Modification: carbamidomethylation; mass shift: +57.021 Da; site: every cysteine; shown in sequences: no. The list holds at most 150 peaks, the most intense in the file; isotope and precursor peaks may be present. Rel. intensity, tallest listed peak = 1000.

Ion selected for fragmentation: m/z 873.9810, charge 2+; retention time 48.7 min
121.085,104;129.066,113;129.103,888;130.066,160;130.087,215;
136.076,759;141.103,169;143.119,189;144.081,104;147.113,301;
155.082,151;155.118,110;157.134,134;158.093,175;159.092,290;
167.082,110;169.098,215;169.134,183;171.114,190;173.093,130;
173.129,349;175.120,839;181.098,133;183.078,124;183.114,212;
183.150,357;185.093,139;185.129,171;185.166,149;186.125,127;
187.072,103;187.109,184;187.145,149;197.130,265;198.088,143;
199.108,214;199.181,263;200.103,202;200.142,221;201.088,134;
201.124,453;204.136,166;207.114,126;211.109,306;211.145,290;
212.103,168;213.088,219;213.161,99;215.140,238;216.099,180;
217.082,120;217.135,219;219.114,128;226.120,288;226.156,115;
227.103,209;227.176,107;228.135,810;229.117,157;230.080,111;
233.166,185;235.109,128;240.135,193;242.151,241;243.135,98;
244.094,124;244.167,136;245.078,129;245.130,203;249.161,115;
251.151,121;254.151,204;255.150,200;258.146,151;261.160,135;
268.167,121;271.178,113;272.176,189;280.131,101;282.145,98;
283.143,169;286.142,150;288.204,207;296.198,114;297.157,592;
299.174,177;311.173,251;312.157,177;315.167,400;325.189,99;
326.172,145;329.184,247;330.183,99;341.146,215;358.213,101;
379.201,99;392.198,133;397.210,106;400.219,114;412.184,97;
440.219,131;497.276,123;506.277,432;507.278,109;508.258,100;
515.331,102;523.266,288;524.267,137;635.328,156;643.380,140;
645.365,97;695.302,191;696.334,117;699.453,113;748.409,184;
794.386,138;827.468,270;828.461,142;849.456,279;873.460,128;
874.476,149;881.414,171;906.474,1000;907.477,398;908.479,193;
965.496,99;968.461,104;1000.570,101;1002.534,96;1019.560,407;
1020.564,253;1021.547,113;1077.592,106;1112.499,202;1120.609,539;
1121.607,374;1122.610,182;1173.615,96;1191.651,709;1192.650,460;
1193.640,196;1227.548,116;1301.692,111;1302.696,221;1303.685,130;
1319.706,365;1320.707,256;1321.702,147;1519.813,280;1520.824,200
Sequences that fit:
#1 VQSLQATLGTLESMLR: almost certain
Modifications: none
Formula: C74H131N21O25S
Explained intensity: 36%
Backbone bonds with an ion: 13 of 15
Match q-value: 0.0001
Taxon: Cavia porcellus
Peak annotations: y1 (175.120); y2 (288.204); y4 (506.277); y5 (635.328); y6 (748.409); y7 (849.456); y8 (906.474); y9 (1019.560); y10 (1120.609); y11 (1191.651); y12 (1319.706); y14 (1519.813); b2 (228.135); b3 (315.167); y1-NH3 (158.093); y2-NH3 (271.178); y9-NH3 (1002.534); y12-H2O (1301.692); b2-NH3 (211.109); b3-H2O (297.157); a2 (200.142); internal QSL-H2O (311.173); internal QSL (329.184); internal SLQA (400.219); y4 isotope (507.278); y8 isotope (907.477); y8 2nd isotope (908.479); y9 isotope (1020.564); y10 isotope (1121.607); y10 2nd isotope (1122.610); y11 isotope (1192.650); y12 isotope (1320.707); y12 2nd isotope (1321.702); y14 isotope (1520.824)

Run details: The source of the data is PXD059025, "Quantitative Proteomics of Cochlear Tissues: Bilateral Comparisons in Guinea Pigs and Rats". Organisms in this study: Rattus norvegicus and Cavia porcellus. Peptides were produced with trypsin as the protease. Data were collected with HCD fragmentation on Q Exactive.